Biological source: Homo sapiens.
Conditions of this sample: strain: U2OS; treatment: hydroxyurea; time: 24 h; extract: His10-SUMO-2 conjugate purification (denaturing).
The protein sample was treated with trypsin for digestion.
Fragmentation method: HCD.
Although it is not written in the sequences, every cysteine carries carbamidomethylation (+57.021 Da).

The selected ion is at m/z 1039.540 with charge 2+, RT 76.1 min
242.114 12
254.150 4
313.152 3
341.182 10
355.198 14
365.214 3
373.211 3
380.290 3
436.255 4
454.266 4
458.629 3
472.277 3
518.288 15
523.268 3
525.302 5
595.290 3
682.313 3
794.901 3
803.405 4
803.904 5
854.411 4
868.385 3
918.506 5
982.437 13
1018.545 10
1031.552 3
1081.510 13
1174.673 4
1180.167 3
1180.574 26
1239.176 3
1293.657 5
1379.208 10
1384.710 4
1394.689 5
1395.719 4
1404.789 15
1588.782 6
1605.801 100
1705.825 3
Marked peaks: 1605.80 y14, 1180.57 y10, 355.20 b4-18, 1081.51 y9, 982.44 y8, 1588.78 y14-17, 525.30 int(PNTIV), 1293.66 y11, 1394.69 y12, 803.90 y14^2+ iso1, 803.41 y14^2+, 454.27 b5-18, 254.15 b3-18, 868.39 y7, 682.31 y6, 373.21 b4, 472.28 b5, 794.90 y14-17^2+, 313.15 int(PNT), 595.29 y5
Matches: {"LSATVPNTIVVNWSSEFGR selected as M+1": "probable, 90%"}
Chemical formula: C93H145N25O29
Monoisotopic mass: 2076.0640 Da
Share of listed intensity explained: 66%
Bonds covered: 10 of 18
Source protein: E3 SUMO-protein ligase PIAS3 (PIAS3, Q9Y6X2)
Protein positions: 250-268
Taxon: Homo sapiens
Neutral mass: 2077.065 Da (M+1 peak)